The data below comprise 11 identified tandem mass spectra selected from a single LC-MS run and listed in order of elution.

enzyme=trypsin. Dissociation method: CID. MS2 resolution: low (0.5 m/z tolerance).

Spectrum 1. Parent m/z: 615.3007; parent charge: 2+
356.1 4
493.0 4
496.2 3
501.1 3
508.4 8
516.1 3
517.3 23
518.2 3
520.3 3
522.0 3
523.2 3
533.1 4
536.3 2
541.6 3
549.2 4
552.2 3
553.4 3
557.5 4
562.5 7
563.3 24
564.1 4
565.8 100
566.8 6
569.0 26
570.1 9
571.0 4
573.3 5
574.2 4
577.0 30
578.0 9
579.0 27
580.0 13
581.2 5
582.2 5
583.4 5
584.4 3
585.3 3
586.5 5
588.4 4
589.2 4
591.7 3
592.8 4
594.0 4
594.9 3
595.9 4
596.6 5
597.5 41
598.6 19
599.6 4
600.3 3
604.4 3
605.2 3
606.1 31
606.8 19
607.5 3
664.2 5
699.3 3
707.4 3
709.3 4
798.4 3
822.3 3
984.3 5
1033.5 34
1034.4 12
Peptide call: VPPNSASMAEAR [fairly confident, 90%]
Peak annotations: 517.3 [y10++] | 549.2 [b6-NH3] | 565.8 [y11++] | 577.0 [y5] | 578.0 [y5 isotope] | 606.1 [precursor-H2O++] | 664.2 [y6] | 822.3 [y8] | 984.3 [b10] | 1033.5 [y10] | 1034.4 [y10 isotope]

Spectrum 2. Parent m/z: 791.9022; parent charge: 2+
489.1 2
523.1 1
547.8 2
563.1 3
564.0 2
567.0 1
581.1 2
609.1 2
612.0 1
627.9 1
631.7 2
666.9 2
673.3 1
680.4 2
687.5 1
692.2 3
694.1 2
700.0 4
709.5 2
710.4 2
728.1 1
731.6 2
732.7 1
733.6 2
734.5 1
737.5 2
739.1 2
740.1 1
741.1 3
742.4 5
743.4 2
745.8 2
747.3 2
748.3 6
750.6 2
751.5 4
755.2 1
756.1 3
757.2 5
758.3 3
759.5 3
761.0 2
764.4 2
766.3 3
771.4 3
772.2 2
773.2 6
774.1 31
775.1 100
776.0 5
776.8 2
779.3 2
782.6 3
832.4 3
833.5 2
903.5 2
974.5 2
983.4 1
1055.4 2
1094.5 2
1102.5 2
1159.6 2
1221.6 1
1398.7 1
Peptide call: SPPAAGGAAAGGGGAAALMK [fairly confident, 90%]
Peak annotations: 700.0 [y18++] | 748.3 [y19++] | 751.5 [b10] | 832.4 [y10] | 833.5 [y10 isotope] | 903.5 [y11] | 1102.5 [y14] | 1159.6 [y15]

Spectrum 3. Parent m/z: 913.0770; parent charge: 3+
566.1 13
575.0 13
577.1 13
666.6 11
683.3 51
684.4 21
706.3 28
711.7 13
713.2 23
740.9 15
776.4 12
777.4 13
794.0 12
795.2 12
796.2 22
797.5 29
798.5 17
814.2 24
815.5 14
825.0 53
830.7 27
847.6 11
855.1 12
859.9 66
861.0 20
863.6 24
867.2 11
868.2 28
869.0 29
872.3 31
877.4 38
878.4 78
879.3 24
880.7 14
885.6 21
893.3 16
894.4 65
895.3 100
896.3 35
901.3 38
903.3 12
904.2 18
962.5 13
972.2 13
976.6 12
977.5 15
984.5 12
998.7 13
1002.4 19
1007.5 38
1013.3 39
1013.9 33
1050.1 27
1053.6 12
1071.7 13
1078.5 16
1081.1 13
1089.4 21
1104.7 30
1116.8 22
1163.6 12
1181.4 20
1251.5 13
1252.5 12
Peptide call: AAPAEDGTTSTSPETNETVTAEAETEK [confident, 99%]
Peak annotations: 577.1 [y5] | 706.3 [y6] | 711.7 [y13++] | 713.2 [b8] | 776.4 [y14++] | 777.4 [y7] | 814.2 [b9] | 825.0 [y15++] | 868.2 [y16++] | 878.4 [y8] | 879.3 [y8 isotope] | 901.3 [b10] | 962.5 [y18++] | 977.5 [y9] | 1002.4 [b11] | 1007.5 [b21-H2O++] | 1013.3 [y19++] | 1078.5 [y10] | 1081.1 [b22++] | 1089.4 [b12] | 1116.8 [b23++]

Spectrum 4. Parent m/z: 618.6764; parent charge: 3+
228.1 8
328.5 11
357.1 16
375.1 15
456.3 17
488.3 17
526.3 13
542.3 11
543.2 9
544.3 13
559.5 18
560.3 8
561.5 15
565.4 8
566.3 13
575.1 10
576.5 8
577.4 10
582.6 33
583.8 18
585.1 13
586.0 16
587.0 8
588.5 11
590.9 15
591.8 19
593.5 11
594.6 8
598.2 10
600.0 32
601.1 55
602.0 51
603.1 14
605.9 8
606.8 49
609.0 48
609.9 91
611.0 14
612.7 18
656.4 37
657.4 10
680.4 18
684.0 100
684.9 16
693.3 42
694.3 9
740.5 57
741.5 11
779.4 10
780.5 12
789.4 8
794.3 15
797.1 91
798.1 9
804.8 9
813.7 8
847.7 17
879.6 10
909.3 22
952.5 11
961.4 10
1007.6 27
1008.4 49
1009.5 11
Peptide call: C[+57.0215]TILPQEDKIPAIISR [confident, 99%]
Peak annotations: 375.1 [b3 or y3] | 488.3 [y4 or b4] | 559.5 [y5] | 565.4 [y15+++] | 600.0 [b10++] | 612.7 [precursor-H2O+++] | 656.4 [y6] | 657.4 [y6 isotope] | 684.0 [y12++ or b12++] | 740.5 [y13++ or b13++] | 797.1 [y14++ or b14++] | 847.7 [y15++]

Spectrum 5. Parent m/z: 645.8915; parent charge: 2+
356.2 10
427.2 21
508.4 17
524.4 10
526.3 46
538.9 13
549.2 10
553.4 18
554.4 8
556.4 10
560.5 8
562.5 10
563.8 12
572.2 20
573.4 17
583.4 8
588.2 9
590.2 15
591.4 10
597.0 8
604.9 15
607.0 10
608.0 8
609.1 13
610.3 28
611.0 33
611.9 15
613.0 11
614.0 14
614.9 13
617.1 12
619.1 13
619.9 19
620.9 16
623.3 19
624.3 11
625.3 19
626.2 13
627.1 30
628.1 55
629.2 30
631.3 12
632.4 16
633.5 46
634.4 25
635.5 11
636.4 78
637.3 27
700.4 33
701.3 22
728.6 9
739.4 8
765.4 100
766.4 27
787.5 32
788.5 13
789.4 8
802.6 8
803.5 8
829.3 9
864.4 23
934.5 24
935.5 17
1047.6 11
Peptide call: TILVVPDPPLAR [fairly confident, 90%]
Peak annotations: 427.2 [b4] | 508.4 [b5-H2O] | 526.3 [b5] | 538.9 [y10++] | 553.4 [y5] | 554.4 [y5 isotope] | 623.3 [b6] | 636.4 [precursor-H2O++] | 765.4 [y7] | 766.4 [y7 isotope] | 864.4 [y8]

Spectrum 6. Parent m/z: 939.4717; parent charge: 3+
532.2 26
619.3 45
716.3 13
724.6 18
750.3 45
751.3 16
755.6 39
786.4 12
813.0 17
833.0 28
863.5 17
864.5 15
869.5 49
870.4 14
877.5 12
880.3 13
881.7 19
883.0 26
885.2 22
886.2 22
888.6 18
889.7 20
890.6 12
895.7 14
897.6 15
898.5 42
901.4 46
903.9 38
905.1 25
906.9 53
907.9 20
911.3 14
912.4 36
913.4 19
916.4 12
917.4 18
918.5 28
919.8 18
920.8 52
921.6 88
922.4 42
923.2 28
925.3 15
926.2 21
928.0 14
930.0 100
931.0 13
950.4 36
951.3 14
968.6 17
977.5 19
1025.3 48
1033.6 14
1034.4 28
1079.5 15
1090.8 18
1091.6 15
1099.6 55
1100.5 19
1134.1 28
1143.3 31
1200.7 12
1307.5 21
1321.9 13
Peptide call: VAITRPLAVTNC[+57.0215]NVDLESLMSDQNR [confident, 99%]
Peak annotations: 532.2 [y4] | 619.3 [y5] | 750.3 [y6] | 751.3 [y6 isotope] | 755.6 [b14++] | 813.0 [b15++] | 863.5 [y7] | 869.5 [b16++] | 921.6 [b9] | 950.4 [y8] | 951.3 [y8 isotope] | 968.6 [b18-H2O++] | 977.5 [b18++] | 1033.6 [y18++] | 1034.4 [b19++] | 1079.5 [y9] | 1099.6 [b20++] | 1134.1 [b21-H2O++] | 1143.3 [b21++] | 1200.7 [b22++] | 1307.5 [y11] | 1321.9 [b24++]

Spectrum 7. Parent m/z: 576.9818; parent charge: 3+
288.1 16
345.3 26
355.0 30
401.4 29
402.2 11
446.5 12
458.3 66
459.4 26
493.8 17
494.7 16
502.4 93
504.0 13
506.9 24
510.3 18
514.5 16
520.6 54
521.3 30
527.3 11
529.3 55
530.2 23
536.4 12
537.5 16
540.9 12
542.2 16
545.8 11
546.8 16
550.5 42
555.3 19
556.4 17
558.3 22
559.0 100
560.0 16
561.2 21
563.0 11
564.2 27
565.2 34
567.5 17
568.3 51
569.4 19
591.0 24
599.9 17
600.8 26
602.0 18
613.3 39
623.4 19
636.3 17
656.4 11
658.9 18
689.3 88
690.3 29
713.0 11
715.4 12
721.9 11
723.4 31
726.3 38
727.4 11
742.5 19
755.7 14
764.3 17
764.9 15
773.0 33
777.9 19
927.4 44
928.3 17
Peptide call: ALVEAELSNIC[+57.0215]AGILR [confident, 99%]
Peak annotations: 288.1 [y2] | 345.3 [y6++] | 458.3 [y4] | 459.4 [y4 isotope] | 502.4 [y9++] | 520.6 [b10++] | 529.3 [y5] | 530.2 [y5 isotope] | 559.0 [y10++] | 600.8 [b11++] | 613.3 [b6] | 623.4 [y11++] | 636.3 [b12++] | 658.9 [y12++] | 689.3 [y6] | 690.3 [y6 isotope] | 723.4 [y13++] | 726.3 [b7] | 727.4 [b7 isotope] | 773.0 [y14++] | 777.9 [b15++] | 927.4 [b9] | 928.3 [b9 isotope]

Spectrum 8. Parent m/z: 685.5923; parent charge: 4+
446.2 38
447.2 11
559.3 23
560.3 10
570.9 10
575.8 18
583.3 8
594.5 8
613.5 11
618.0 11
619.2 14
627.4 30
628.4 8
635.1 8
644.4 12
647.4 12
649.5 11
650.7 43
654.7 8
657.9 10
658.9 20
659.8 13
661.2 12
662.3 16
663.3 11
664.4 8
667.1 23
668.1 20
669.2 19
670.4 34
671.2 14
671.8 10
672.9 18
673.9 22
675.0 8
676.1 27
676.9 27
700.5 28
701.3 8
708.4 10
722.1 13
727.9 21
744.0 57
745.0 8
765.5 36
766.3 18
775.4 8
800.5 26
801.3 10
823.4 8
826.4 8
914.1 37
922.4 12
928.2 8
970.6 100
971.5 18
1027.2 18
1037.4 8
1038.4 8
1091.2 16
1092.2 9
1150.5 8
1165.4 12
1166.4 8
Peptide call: FDHSYFTELLSGDKEGLLQLPSDK [confident, 99%]
Peak annotations: 446.2 [y4] | 447.2 [y4 isotope] | 559.3 [y5] | 560.3 [y5 isotope] | 570.9 [b9++] | 627.4 [b10++] | 671.8 [y12++] | 700.5 [y13++] | 744.0 [y14++] | 765.5 [b20+++] | 800.5 [y7] | 801.3 [y7 isotope] | 914.1 [b16++] | 970.6 [y9] | 971.5 [y9 isotope] | 1027.2 [b18++] | 1091.2 [b19++]

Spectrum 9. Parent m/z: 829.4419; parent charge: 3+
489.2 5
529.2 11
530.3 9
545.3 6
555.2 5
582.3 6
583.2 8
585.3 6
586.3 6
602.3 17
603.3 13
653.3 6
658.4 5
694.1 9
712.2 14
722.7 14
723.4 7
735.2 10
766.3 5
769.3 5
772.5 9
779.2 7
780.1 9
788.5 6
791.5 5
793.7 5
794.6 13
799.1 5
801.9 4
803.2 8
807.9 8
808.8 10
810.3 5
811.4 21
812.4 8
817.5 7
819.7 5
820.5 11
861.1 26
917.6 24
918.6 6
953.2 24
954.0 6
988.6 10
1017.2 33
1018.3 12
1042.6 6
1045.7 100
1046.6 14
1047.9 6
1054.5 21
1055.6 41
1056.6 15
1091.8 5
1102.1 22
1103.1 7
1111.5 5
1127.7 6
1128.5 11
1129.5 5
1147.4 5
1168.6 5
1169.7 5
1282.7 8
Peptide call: LGLLGGAALYLGNQTLYNVEGGHR [fairly confident, 90%]
Peak annotations: 555.2 [y5] | 582.3 [b7] | 653.3 [b8] | 735.2 [y21+++] | 766.3 [b9] | 861.1 [y15++] | 917.6 [y16++] | 953.2 [y17++] | 988.6 [y18++] | 1017.2 [y19++] | 1042.6 [b11] | 1045.7 [y20++] | 1102.1 [y21++] | 1128.5 [y10-NH3] | 1129.5 [y10-NH3 isotope]

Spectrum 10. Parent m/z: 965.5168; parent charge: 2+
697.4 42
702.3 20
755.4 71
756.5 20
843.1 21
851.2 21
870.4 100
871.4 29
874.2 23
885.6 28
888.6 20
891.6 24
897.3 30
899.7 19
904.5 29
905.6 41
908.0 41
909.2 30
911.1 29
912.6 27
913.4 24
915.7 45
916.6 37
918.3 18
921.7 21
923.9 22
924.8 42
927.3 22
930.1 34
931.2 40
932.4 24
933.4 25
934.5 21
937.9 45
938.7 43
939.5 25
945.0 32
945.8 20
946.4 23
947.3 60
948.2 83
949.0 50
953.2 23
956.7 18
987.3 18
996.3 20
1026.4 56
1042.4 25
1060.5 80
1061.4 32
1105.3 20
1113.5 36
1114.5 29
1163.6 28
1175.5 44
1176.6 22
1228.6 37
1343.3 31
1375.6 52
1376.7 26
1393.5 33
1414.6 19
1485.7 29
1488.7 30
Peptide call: GSLIAIFDSGVDPAAAGLQK [confident, 99%]
Peak annotations: 702.3 [b7] | 755.4 [y8] | 756.5 [y8 isotope] | 870.4 [y9] | 871.4 [y9 isotope] | 904.5 [b9] | 956.7 [precursor-H2O++] | 1026.4 [y11] | 1042.4 [b11-H2O] | 1060.5 [b11] | 1061.4 [b11 isotope] | 1113.5 [y12] | 1114.5 [y12 isotope] | 1175.5 [b12] | 1176.6 [b12 isotope] | 1228.6 [y13] | 1375.6 [y14] | 1376.7 [y14 isotope] | 1414.6 [b15] | 1485.7 [b16] | 1488.7 [y15]

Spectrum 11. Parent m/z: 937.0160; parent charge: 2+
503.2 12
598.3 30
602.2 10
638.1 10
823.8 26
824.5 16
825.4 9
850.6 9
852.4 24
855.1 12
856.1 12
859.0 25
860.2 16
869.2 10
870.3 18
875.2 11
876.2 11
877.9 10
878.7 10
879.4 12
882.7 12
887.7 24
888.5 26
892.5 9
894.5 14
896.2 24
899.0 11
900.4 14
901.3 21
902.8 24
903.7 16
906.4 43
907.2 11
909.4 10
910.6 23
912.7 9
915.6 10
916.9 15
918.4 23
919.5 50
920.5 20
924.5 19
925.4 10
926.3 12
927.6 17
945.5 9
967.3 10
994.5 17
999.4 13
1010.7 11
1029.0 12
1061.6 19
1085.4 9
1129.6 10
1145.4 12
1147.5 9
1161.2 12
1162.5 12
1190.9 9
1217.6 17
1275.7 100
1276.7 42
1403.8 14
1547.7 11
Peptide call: IIVSGGAPLAMAVEEFLR [fairly confident, 90%]
Peak annotations: 598.3 [b7] | 879.4 [b10] | 994.5 [y8] | 1010.7 [b11] | 1275.7 [y11] | 1276.7 [y11 isotope] | 1403.8 [y13] | 1547.7 [y15]